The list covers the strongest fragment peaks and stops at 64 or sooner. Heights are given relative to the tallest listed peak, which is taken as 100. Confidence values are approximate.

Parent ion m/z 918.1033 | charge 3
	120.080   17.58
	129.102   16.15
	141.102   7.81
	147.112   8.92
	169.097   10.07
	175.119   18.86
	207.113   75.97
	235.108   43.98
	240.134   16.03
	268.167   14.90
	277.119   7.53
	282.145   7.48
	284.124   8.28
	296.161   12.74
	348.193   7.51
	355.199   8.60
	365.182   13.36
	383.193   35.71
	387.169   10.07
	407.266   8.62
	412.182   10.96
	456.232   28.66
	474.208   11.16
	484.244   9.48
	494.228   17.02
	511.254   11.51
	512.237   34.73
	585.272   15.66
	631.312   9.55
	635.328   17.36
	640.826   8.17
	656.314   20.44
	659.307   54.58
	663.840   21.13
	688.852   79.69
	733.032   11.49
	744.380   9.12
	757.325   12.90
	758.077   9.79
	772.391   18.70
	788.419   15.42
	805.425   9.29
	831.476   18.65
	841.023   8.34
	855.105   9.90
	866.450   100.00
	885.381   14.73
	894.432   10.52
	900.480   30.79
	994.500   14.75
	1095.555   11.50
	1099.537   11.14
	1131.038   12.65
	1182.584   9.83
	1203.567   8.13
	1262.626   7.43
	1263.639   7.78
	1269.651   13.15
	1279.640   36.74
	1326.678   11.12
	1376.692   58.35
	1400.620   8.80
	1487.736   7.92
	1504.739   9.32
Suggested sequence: SFLGSPAAM(+15.99)SPADQPPSTQPLAEGSHR
Match confidence: 99%
Chemical formula: C117H182N34O41S | Error: -1.5 ppm | Protein match: Calmodulin-regulated spectrin-associated protein 1 (Camsap1, A2AHC3)
What each peak is: 120.080 immonium F; 141.102 int PA-CO; 169.097 int PA; 175.119 y(1); 207.113 a(2); 235.108 b(2); 240.134 int PAA; 282.145 int PPS; 284.124 int PAD; 348.193 b(3); 355.199 int LGSP; 383.193 int PPST; 387.169 int PAAM(+15.99); 412.182 int PADQ; 456.232 y(4); 511.254 int PPSTQ; 585.272 y(5); 631.312 y(12)-H2O++; 656.314 y(6); 688.852 y(13)++; 866.450 y(8); 894.432 y(17)++; 994.500 y(9); 1095.555 y(10); 1131.038 y(22)++; 1182.584 y(11); 1262.626 y(12)-NH3; 1263.639 y(12)-NH3 13C; 1279.640 y(12); 1376.692 y(13); 1487.736 y(14)-NH3; 1504.739 y(14)

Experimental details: Organism of origin: Mus musculus. Conditions of this sample: material: keratinocytes; genotype: Cre-inducible TurboID-MAP3K1 transgenic. Digestion: trypsin. MS2 spectra: HCD, acquired on Orbitrap Eclipse.